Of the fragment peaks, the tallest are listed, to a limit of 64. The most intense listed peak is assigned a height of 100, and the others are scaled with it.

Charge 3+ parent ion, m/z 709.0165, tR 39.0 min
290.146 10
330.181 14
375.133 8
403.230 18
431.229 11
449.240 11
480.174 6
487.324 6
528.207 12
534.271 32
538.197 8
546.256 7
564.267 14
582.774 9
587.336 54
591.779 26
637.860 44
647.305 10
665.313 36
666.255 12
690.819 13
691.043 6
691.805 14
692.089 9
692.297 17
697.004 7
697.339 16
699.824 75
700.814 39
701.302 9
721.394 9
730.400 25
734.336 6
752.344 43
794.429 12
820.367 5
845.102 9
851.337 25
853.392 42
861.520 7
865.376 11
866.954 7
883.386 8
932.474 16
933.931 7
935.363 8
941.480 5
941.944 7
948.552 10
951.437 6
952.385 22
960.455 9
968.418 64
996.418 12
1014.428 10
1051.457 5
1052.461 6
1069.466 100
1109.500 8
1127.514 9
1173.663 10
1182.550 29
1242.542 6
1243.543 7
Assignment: NEMYQGQTPQSFNINLLK
Assignment confidence: firm
Other candidates: none
Elemental formula: C93H145N25O30S
Matched intensity: 26%
Protein match: Ribitol-5-phosphate cytidylyltransferase 1 (tarI1, Q99WW8)
Protein positions: 161-178
Measured neutral mass: 2124.028 Da
Stretches of unproven order: N1-E2, G6-Q7, P9-Q10, F12-I14, N15-K18
Peak annotations: 375.13 b3; 487.32 y4; 538.20 b4; 587.34 y10 2+; 637.86 y11 2+; 666.26 b5; 721.39 y13-H2O 2+; 730.40 y13 2+; 794.43 y14 2+; 851.34 b7; 861.52 y7; 866.95 y15-H2O 2+; 932.47 y16-H2O 2+; 935.36 b8-NH3; 941.48 y16 2+; 948.55 y8; 952.39 b8; 1173.66 y10

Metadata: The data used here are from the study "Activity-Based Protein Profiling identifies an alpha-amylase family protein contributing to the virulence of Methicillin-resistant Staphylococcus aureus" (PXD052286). The sample analysed here came from Staphylococcus aureus. Protease for the digest: trypsin. Fragmentation was carried out by CID, with LTQ Orbitrap as the instrument.